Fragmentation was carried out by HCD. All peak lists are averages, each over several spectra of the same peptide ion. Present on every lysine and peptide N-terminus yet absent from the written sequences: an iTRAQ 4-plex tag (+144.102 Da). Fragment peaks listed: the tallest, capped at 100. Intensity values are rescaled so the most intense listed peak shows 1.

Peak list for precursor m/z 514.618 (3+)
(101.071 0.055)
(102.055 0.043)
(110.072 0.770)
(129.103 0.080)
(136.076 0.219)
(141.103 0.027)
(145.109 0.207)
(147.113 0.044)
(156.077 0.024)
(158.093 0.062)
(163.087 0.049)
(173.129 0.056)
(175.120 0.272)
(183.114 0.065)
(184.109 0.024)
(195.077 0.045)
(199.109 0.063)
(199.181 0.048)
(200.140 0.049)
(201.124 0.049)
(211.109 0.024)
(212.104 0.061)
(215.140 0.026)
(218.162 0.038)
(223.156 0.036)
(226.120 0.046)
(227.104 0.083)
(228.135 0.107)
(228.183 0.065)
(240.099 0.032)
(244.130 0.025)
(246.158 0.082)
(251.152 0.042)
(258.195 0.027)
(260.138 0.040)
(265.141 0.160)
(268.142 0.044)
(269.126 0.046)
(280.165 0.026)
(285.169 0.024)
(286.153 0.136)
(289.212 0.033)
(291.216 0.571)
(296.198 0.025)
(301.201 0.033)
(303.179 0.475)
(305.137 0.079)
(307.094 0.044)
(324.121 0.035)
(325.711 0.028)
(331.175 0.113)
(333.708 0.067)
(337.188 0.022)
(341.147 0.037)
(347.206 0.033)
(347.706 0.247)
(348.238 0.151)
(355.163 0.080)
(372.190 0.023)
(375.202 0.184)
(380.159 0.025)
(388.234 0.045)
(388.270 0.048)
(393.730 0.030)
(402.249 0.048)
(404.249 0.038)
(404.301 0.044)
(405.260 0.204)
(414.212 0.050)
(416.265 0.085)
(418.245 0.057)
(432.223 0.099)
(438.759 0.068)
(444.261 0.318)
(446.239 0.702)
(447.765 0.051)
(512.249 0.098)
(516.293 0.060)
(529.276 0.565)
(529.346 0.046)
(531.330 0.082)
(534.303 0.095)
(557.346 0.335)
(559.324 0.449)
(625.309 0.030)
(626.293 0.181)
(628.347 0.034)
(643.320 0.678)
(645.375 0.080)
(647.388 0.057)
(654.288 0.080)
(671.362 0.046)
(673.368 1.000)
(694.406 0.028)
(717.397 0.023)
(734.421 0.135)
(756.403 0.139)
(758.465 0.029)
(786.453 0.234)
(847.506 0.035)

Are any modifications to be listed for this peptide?
No reportable modification.

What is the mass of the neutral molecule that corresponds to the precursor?
From (m/z − 1.00728) × 3 we get 1540.832 Da.

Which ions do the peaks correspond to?
| m/z | ion |
|---|---|
| 175.120 | y1 +R |
| 303.179 | y2 +Q |
| 432.223 | y3 +E |
| 529.276 | y4 +P |
| 265.141 | y4^2+ |
| 643.320 | y5 +N |
| 756.403 | y6 +I |
| 246.158 | b1 +T |
| 375.202 | b2 +E |
| 446.239 | b3 +A |
| 559.324 | b4 +L |
| 673.368 | b5 +N |
| 786.453 | b6 +L |
| 158.093 | y1-17 |
| 285.169 | y2-18 |
| 286.153 | y2-17 |
| 414.212 | y3-18 |
| 512.249 | y4-17 |
| 625.309 | y5-18 |
| 626.293 | y5-17 |
| 218.162 | a1 |
| 347.206 | a2 |
| 418.245 | a3 |
| 531.330 | a4 |
| 645.375 | a5 |
| 758.465 | a6 |
| 184.109 | NP-28 internal |
| 199.109 | PE-28 internal |
| 200.140 | LN-28 internal |
| 212.104 | NP internal |
| 227.104 | PE internal |
| 228.135 | LN internal |
| 341.147 | NPE internal |
| 355.163 | PEQ internal |
| 101.071 | imm(Q) |
| 102.055 | imm(E) |
| 145.109 | cleaved tag |

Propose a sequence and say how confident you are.
1. TEALNLINPEQR, probability 0.99